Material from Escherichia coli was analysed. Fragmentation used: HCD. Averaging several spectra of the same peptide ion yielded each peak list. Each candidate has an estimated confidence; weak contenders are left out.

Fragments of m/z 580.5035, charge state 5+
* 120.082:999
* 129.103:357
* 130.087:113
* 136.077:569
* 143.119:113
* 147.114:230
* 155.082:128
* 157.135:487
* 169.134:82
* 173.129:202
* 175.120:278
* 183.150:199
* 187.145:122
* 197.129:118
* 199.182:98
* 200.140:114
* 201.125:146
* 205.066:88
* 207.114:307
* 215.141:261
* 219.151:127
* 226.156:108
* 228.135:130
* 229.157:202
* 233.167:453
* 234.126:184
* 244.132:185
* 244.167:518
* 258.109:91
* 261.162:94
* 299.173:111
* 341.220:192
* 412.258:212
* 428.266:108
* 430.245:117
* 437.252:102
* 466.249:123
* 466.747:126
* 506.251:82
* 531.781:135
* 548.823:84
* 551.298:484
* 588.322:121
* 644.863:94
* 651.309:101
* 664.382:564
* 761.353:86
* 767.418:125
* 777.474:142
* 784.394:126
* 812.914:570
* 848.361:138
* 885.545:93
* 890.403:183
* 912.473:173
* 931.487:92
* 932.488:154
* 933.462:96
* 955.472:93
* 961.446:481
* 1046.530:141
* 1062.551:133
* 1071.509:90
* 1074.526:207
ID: FIAYTSLLHADKSPLGLADEHIETEK 60%; or other 40%
Annotated peaks: 147.11 is y1, 506.25 is y4, 1071.51 is y9, 261.16 is b2, 129.10 is y1-H2O, 130.09 is y1-NH3, 233.17 is a2, 120.08 is immonium F, 136.08 is immonium Y